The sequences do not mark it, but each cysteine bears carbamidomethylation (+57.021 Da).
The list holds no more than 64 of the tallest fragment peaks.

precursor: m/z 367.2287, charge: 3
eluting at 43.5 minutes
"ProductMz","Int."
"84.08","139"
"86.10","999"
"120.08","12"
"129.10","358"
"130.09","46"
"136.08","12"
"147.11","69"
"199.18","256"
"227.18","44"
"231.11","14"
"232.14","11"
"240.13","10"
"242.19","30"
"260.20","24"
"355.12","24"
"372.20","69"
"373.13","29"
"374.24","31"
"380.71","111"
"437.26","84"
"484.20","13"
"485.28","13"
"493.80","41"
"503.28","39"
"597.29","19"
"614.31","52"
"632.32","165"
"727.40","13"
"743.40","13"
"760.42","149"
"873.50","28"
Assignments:
147.11,y1+ +K
260.20,y2+ +L
374.24,y3+ +N
503.28,y4+ +E
632.32,y5+ +E
760.42,y6+ +K
380.71,y6++
873.50,y7+ +L
437.26,y7++
493.80,y8++ +L
227.18,b2+ +IL
129.10,y1-H2O+
130.09,y1-NH3+
242.19,y2-H2O+
485.28,y4-H2O+
614.31,y5-H2O+
743.40,y6-NH3+
372.20,y6-NH3++
199.18,a2+
355.12,int EEN-H2O
373.13,int EEN
84.08,imm K-NH3
86.10,imm L/I
Proposed peptide: ILLKEENLK (prob. 99%)
Modifications: none
Theoretical neutral mass: 1098.6649 Da
Precursor error: -0.5 ppm
Intensity explained: 96%
Cleavages seen: 8 of 8
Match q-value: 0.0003
Organism: Segatella baroniae
Neutral mass: 1098.664 Da

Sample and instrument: Sample source (organism): Segatella baroniae B14. Recorded for this sample: strain: B14; material: cells; medium: M2-B. Proteolytic enzyme: trypsin. Mass spectrometer: Q Exactive HF. Fragmentation method: HCD.